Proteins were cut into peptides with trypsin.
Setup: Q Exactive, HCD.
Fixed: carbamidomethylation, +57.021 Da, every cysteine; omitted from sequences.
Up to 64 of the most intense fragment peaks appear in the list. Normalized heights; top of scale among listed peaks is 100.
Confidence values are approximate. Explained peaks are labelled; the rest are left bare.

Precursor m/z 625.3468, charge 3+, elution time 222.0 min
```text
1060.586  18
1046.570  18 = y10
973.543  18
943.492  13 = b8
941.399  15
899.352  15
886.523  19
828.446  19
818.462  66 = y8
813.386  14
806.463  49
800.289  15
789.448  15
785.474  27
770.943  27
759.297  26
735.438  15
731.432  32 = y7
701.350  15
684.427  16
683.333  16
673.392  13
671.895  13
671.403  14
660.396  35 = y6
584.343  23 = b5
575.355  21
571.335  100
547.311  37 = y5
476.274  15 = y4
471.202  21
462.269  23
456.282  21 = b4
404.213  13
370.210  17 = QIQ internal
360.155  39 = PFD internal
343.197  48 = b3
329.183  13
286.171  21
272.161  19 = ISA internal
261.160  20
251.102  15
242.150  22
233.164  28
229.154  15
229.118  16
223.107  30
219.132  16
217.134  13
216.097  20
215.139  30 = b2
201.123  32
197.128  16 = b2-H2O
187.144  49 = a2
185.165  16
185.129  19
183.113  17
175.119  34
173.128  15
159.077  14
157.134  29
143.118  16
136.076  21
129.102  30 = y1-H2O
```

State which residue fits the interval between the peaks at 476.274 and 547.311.
Peak-to-peak difference 71.037; matches alanine (A), residue mass 71.037.

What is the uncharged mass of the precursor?
Taking the proton mass 1.00728 off the m/z and then multiplying by 3 gives 1873.019 Da.

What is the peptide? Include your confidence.
#1 TIQIQPFDISALASIEK | 0.99